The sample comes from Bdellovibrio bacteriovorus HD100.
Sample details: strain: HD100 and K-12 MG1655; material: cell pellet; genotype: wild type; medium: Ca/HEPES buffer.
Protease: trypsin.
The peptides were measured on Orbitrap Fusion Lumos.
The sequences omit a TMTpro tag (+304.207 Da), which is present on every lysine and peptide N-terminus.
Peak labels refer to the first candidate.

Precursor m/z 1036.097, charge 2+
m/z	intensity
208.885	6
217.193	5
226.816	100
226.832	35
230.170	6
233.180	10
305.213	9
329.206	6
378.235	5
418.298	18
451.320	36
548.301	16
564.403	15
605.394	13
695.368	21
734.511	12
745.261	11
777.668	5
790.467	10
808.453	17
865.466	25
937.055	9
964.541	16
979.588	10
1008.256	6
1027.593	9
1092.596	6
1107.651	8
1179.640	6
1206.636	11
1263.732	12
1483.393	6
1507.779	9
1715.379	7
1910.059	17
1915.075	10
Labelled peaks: intact tag 305.21; y1 451.32; b2 548.30; y2 564.40; b3 695.37; y4 734.51; b4 808.45; b5 865.47; b6 964.54; y6 979.59; precursor-NH3^2 1027.59; b7 1092.60; y7 1107.65; b8 1206.64; y9 1263.73; b11 1507.78
Interpretation: NEFLGVQNMGLIK
ID confidence: 99%
Modifications: only the fixed ones; Elemental formula: C81[13C]14H157N19[15N]4O25S; Calculated mass: 2070.1793 Da; Bonds covered: 10 of 12; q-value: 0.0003; Protein match: Uncharacterized protein (Bd2223, Q6ML03); Location: 84-96; Taxon: Bdellovibrio bacteriovorus; Order taken from the database: N1-E2, G10-L11